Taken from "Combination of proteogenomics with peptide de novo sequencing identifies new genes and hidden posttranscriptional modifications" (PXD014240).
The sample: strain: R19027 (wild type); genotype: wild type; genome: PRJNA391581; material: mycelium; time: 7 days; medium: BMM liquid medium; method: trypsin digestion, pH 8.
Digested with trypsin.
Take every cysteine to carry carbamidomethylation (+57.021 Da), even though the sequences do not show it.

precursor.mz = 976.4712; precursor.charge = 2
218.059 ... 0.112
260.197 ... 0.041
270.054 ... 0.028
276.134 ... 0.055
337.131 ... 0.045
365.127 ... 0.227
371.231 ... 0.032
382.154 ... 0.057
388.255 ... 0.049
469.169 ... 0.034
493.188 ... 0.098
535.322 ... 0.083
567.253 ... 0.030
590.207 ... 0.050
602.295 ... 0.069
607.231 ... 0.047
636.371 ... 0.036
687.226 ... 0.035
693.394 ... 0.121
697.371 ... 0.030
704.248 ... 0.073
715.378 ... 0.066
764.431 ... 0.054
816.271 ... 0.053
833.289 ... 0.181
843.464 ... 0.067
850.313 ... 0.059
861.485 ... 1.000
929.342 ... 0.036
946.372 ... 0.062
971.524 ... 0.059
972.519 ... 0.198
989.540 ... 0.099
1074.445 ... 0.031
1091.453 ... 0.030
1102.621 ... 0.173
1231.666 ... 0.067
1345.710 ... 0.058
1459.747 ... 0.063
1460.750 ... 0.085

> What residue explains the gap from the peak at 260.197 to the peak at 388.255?
Measured gap 128.058 versus residue mass 128.059: a match to glutamine (Q).

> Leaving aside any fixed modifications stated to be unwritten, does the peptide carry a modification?
No, nothing to report.

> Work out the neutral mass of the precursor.
M = (m/z − 1.00728) × 2 = 1950.928 Da.

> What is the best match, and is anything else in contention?
CGFQNNEIQPAGTFQLK (confident, 99%)

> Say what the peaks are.
b2 at 218.059 | y2 at 260.197 | internal FQ at 276.134 | a3 at 337.131 | b3 at 365.127 | y3-NH3 at 371.231 | y3 at 388.255 | b4 at 493.188 | y4 at 535.322 | b5-NH3 at 590.207 | internal PAGTFQ at 602.295 | b5 at 607.231 | y5 at 636.371 | y6 at 693.394 | b6-NH3 at 704.248 | y7 at 764.431 | b7-NH3 at 833.289 | y8-H2O at 843.464 | b7 at 850.313 | y8 at 861.485 | b8-NH3 at 946.372 | y9-H2O at 971.524 | y9-NH3 at 972.519 | y9 at 989.540 | b9 at 1091.453 | y10 at 1102.621 | y11 at 1231.666 | y12 at 1345.710 | y13 at 1459.747 | y13 isotope at 1460.750

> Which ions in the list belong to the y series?
y2, y3, y4, y5, y6, y7, y8, y9, y10, y11, y12 and y13.